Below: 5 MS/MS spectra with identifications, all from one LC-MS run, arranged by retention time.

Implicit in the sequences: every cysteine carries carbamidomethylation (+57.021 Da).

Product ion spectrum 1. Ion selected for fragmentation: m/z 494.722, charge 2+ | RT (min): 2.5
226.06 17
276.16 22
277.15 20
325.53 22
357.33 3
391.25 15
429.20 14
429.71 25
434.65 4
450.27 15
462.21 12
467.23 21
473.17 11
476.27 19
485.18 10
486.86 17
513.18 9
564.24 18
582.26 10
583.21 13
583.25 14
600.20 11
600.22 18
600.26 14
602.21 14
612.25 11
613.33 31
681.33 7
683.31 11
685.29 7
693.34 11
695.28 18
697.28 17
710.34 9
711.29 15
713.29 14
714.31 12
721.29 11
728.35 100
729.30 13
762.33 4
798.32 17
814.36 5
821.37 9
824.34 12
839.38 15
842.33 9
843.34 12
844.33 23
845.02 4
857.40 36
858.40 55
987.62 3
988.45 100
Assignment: MEDHSLEK 99%
Annotation: {"728.35": "y6", "857.40": "y7", "613.33": "y5", "276.16": "y2", "467.23": "int(HSLE)", "476.27": "y4", "695.28": "b6-H2O", "839.38": "y7-H2O", "429.20": "y7++", "713.29": "b6", "600.20": "b5", "485.18": "a4", "513.18": "b4", "710.34": "y6-H2O", "842.33": "b7"}

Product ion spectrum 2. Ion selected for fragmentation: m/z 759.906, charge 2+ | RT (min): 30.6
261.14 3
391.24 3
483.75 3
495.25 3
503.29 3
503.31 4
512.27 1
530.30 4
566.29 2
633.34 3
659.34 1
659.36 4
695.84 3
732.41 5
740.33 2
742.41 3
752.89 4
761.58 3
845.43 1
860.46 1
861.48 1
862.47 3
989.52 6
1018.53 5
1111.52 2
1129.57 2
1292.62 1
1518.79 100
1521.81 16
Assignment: GSGTKVEQVNQLMK 90%
Annotation: {"1518.79": "prec", "989.52": "y8", "732.41": "y6", "530.30": "b6", "659.36": "y11++", "495.25": "y8++", "633.34": "y5", "391.24": "y3", "1111.52": "b11-NH3", "860.46": "y7", "659.34": "b7"}

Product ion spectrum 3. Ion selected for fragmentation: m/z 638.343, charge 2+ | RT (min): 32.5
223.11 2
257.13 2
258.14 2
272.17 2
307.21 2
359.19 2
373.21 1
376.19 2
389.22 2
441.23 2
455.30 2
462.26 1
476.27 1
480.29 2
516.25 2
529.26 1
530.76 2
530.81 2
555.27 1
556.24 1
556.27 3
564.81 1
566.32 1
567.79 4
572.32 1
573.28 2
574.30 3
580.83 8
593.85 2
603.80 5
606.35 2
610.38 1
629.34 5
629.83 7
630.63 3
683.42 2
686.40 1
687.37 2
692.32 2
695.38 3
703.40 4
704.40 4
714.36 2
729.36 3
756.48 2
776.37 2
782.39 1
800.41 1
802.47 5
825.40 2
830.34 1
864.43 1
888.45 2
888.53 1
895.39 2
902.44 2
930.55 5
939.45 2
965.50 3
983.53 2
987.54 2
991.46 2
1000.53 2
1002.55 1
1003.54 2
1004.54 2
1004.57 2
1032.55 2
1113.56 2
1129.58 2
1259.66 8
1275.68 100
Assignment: DTEKVNLSLEK 99%
Annotation: {"1275.68": "prec", "580.83": "y10++", "629.83": "prec-NH3++", "802.47": "y7", "930.55": "y8", "629.34": "prec-H2O++", "703.40": "y6", "573.28": "b5", "1129.58": "b10", "258.14": "y2-H2O", "1000.53": "b9", "476.27": "y4", "572.32": "y5-NH3", "555.27": "b5-H2O", "782.39": "b7-H2O", "800.41": "b7"}

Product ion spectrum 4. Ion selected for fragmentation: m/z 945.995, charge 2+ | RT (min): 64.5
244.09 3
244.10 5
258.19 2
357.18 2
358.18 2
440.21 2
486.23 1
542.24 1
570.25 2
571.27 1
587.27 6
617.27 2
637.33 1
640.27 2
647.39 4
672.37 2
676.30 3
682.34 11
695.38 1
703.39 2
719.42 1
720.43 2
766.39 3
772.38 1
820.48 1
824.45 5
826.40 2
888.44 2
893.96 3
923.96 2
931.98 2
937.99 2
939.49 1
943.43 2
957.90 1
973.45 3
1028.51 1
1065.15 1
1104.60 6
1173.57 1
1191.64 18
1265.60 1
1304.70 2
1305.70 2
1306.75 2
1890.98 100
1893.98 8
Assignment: NEIETISGEVTAMQIKK 99%
Annotation: {"1890.98": "prec", "1191.64": "y11", "682.34": "b6-H2O", "1104.60": "y10", "587.27": "b5", "824.45": "y15++", "244.10": "b2", "647.39": "y5", "973.45": "b9", "357.18": "b3", "826.40": "b8-H2O", "570.25": "b5-NH3", "703.39": "y13++", "1173.57": "b11"}

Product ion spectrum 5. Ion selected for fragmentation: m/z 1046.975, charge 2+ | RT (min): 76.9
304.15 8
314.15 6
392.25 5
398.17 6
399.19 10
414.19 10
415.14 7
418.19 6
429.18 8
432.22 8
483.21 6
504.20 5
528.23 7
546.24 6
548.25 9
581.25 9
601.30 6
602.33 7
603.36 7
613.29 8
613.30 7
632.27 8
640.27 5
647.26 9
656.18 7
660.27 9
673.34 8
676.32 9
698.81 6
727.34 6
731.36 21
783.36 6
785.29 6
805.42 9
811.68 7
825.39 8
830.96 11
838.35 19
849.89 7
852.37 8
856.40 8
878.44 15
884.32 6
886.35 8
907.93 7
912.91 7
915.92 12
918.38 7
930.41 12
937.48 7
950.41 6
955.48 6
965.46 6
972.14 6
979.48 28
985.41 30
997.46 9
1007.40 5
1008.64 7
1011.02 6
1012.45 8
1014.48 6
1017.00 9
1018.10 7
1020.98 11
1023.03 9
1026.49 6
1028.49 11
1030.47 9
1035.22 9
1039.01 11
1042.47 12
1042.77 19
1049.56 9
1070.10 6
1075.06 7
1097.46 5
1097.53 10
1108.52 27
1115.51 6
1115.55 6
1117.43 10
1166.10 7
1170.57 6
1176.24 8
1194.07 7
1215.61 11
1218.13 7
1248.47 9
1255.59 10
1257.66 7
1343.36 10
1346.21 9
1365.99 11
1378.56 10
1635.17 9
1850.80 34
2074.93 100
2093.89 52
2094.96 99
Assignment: EISSEEYFETFENLAER 99%
Annotation: {"1850.80": "y15", "985.41": "b8", "979.48": "y8", "1108.52": "y9", "731.36": "y6", "838.35": "b7", "878.44": "y7", "399.19": "b4-H2O", "1255.59": "y10", "602.33": "y5", "528.23": "b5-H2O", "546.24": "b5"}

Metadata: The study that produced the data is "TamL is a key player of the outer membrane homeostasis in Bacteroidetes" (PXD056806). The sample was taken from Flavobacterium johnsoniae. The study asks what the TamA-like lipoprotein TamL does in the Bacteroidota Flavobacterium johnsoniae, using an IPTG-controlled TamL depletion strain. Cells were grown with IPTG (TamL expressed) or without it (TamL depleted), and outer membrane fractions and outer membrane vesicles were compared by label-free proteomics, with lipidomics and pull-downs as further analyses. Conditions of this sample: medium: CYE medium. Cleaved with trypsin. The mass spectrometer used for acquisition was timsTOF Pro.